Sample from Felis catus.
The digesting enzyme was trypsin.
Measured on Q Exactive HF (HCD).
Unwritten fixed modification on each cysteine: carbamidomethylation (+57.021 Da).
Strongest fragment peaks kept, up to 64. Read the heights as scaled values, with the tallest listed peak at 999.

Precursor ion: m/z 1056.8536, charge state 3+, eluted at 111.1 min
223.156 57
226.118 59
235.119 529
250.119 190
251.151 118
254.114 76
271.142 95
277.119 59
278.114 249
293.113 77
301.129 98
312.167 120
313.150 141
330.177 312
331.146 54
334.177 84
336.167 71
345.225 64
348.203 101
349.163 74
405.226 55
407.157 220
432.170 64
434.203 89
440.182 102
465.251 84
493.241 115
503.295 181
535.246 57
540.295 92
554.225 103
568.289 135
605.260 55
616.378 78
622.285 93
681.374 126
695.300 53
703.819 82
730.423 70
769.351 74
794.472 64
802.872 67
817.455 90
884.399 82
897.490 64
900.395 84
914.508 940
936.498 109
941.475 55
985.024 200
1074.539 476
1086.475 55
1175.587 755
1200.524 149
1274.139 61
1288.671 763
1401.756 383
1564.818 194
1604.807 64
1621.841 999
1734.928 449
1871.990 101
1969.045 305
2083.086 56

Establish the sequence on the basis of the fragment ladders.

With a charge of 3+, the precursor at m/z 1056.8536 amounts to 3167.539 Da as a neutral molecule.

Reading from the C-terminal end, the y series starts at water plus a proton (19.018):
y? 345.225: +326.207 = a gap of unknown composition
y? 503.295: +158.070 = a gap that may be A + S, or G + T (this step gives no order)
y? 616.378: +113.083 = L/I
y? 730.423: +114.045 = N
y? 817.455: +87.032 = S
y? 914.508: +97.053 = P
y? 1074.539: +160.031 = C(+57.02)
y? 1175.587: +101.048 = T
y? 1288.671: +113.084 = L/I
y? 1401.756: +113.085 = L/I
y? 1564.818: +163.062 = Y
y? 1621.841: +57.023 = G
y? 1734.928: +113.087 = L/I
y? 1871.990: +137.062 = H
y? 1969.045: +97.055 = P
y? 2083.086: +114.041 = N
MH+ exceeds the last y ion by 1085.46, corresponding to a gap of unknown composition

b ions read from the N-terminal end; the starting point is a proton (1.007):
b? 330.177: +329.170 = a gap of unknown composition
b? 493.241: +163.064 = Y
b? 622.285: +129.044 = E
b? 769.351: +147.066 = F
b? 900.395: +131.044 = M
b? 1086.475: +186.080 = W
b? 1200.524: +114.049 = N

These steps get as far as {329.170}YEFMWNPHLGYLLTCPSNL{158.070}{326.207}, leaving the gaps open. L stands for leucine or isoleucine, which have the same mass.

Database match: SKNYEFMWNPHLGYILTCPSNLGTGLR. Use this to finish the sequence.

- SKN: calculated 329.170, observed 329.170
- GT: calculated 158.069, observed 158.070
- GLR: calculated 326.207, observed 326.207
Total: 3167.532 Da calculated, 3167.539 Da from the precursor.

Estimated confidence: near certain, 99%
Fragment ions: 345.23 is y3, 503.30 is y5, 616.38 is y6, 730.42 is y7, 817.46 is y8, 914.51 is y9, 1074.54 is y10, 1175.59 is y11, 1288.67 is y12, 1401.76 is y13, 1564.82 is y14, 1621.84 is y15, 1734.93 is y16, 1871.99 is y17, 936.50 is y17 2+, 1969.05 is y18, 985.02 is y18 2+, 2083.09 is y19, 1274.14 is y22 2+, 330.18 is b3, 493.24 is b4, 622.29 is b5, 769.35 is b6, 900.40 is b7, 1086.48 is b8, 1200.52 is b9, 802.87 is b13 2+, 884.40 is b14 2+, 1604.81 is y15-NH3, 312.17 is b3-H2O, 313.15 is b3-NH3, 605.26 is b5-NH3, 223.16 is int HL-CO, 235.12 is int PH, 250.12 is int NY-CO, 251.15 is int HL, 277.12 is int EF, 278.11 is int NY, 293.11 is int YE, 301.13 is int WN, 334.18 is int LGY, 348.20 is int PHL, 349.16 is int NPH, 405.23 is int PHLG, 407.16 is int NYE, 432.17 is int MWN, 440.18 is int YEF, 535.25 is int WNPH, 554.23 is int NYEF, 568.29 is int PHLGY, 681.37 is int PHLGYI